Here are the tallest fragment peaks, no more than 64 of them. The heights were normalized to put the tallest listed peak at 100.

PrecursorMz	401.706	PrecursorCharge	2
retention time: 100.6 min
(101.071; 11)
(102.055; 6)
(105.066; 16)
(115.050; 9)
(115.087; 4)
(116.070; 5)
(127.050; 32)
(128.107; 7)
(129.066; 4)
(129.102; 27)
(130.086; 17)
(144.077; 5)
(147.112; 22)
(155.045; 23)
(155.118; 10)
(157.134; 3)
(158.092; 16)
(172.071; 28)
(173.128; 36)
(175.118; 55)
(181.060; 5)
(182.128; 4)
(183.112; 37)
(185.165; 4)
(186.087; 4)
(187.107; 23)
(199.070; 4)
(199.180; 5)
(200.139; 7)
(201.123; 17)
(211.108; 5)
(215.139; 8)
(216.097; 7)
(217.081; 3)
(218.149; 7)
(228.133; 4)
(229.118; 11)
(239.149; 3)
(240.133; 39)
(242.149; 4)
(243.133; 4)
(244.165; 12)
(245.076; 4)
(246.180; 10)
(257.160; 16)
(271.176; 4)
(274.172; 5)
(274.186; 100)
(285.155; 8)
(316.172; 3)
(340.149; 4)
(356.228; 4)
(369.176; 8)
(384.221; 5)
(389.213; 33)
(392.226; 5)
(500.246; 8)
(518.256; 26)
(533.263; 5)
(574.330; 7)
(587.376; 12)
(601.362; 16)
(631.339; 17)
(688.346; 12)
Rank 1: GNLEDVR
Assignment confidence: almost certain, 98%
Modified residues: none; Elemental formula: C32H55N11O13; Matched intensity: 40%; Bond coverage: 5 of 6; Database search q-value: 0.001; From protein: Bm356 (Bm356, A0A0K0JAT5); Species: Brugia malayi; Order not fixed by the main ion series: G1-N2
Fragment matches: Imm-E at 102.055 | a2 at 144.077 | b2-17 at 155.045 | y1-17 at 158.092 | b2 at 172.071 | y1 at 175.118 | a3 at 257.160 | y2 at 274.186 | b3 at 285.155 | y5^2+ at 316.172 | y3 at 389.213 | y4-18 at 500.246 | y4 at 518.256 | y5 at 631.339

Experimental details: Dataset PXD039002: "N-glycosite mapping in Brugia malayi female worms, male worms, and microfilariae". The sample analysed here came from Brugia malayi. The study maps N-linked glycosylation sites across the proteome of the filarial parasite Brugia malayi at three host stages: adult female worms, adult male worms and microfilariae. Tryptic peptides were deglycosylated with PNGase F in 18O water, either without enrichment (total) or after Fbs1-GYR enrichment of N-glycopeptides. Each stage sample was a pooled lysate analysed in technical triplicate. Recorded for this sample: material: whole worms; time: adult male; treatment: PNGase F deglycosylation in 18O water; extract: total tryptic peptides (no enrichment). The peptides result from digestion with trypsin. Instrument = Q Exactive.